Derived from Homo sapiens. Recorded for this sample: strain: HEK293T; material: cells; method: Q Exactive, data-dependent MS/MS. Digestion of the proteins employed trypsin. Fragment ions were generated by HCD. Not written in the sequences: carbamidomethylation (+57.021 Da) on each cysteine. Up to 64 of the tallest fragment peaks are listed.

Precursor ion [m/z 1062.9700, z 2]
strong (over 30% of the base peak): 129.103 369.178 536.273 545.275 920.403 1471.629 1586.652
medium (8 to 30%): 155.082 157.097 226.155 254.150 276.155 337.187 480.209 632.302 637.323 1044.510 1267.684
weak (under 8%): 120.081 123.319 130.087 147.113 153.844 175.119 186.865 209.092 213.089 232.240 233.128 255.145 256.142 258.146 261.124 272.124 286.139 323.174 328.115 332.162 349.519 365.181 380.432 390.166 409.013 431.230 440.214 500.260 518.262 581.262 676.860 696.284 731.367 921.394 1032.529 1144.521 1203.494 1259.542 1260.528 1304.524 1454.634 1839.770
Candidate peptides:
1) (+43.01)-IEPGVDPDDTYNETPYEK [0.99]
Chemical formula: C92H133N21O37; Theoretical neutral mass: 2123.9171 Da; Bond coverage: 11 of 17; Species: Homo sapiens; Observed mass: 2123.925 Da; Residues whose order the peaks leave open: P3-G4, P7-D8, T10-E13, P15-Y16
Peak identities: y1+ at 147.113; y2+ at 276.155; y4+ at 536.273; y5+ at 637.323; y9+ at 1144.521; y10+ at 1259.542; y12+ at 1471.629; y13+ at 1586.652; y16+ at 1839.770; y16++ at 920.403; b1+ at 157.097; b2+ at 286.139; b4+ at 440.214; y1-NH3+ at 130.087; y4-H2O+ at 518.262; b3-H2O+ at 365.181; a1+ at 129.103; a2+ at 258.146; internal PG at 155.082; internal DP at 213.089; internal PY-CO at 233.128; internal PGV at 254.150; internal PY at 261.124; internal GVD at 272.124; internal DPD at 328.115; internal PGVD at 369.178; internal PYE at 390.166